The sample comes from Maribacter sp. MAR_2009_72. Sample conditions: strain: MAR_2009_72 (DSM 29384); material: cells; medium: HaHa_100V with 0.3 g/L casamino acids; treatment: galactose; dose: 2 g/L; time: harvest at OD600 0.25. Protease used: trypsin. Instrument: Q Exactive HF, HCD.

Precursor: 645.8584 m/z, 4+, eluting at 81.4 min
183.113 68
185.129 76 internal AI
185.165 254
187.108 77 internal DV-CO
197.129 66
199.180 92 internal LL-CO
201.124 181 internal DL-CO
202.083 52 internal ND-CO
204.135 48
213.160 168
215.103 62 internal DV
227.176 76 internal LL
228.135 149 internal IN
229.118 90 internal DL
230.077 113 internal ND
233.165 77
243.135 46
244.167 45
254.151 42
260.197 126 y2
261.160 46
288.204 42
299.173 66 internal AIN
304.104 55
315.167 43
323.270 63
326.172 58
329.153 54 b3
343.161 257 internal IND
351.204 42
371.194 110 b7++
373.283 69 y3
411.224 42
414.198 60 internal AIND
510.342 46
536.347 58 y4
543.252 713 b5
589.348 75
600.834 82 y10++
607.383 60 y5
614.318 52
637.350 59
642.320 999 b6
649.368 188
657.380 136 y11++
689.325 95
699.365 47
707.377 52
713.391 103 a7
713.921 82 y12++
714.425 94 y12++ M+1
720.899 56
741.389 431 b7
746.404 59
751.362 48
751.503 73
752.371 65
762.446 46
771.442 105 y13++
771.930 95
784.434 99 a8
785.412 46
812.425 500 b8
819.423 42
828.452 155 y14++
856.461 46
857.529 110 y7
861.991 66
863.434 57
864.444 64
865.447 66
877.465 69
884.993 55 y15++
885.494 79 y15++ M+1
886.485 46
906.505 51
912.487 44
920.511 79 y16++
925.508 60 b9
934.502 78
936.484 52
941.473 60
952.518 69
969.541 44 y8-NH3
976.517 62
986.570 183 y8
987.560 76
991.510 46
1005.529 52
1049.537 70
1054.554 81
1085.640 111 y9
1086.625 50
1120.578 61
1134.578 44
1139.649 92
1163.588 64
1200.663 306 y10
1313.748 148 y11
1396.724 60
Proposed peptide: RGDVDVVAINDLLDVEHLAYLLK
Confidence: very strong, 99%
Mods: none | Elemental formula: C116H190N30O36 | Theoretical neutral mass: 2579.3959 Da | Mass error: +3.3 ppm | Explained intensity: 63% | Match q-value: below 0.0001 | Measured neutral mass: 2579.404 Da | Order taken from the database: R1-D3, V4-D5, H17-L18, L22-K23